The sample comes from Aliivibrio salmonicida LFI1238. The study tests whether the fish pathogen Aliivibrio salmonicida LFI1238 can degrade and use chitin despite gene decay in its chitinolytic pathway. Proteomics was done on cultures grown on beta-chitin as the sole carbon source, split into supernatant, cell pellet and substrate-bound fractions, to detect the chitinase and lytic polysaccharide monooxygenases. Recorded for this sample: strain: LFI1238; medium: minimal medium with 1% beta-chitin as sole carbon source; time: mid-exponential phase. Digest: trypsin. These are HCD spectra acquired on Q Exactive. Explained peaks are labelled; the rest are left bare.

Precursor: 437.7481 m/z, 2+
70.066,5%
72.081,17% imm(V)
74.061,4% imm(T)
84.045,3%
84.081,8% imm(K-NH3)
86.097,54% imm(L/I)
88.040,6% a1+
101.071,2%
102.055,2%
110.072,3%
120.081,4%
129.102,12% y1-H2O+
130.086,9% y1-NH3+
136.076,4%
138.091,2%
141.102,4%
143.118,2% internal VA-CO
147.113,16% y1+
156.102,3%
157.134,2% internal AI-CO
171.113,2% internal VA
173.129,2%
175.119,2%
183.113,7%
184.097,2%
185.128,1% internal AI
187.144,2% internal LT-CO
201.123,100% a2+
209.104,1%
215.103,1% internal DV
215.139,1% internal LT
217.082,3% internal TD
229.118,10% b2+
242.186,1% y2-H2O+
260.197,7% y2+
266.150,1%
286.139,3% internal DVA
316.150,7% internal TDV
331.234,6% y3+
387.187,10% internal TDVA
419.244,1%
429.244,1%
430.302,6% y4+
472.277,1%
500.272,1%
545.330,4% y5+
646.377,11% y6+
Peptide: DLTDVAIK (99%)
Chemical formula: C38H67N9O14 | Calculated monoisotopic mass: 873.4807 Da | Error: +1.0 ppm | Share of listed intensity explained: 85% | Bond coverage: 6 of 7 | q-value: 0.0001 | From protein: ATP-dependent protease ATPase subunit HslU (hslU, B6EML9) | Protein positions: 102-109 | Protein's organism: Aliivibrio salmonicida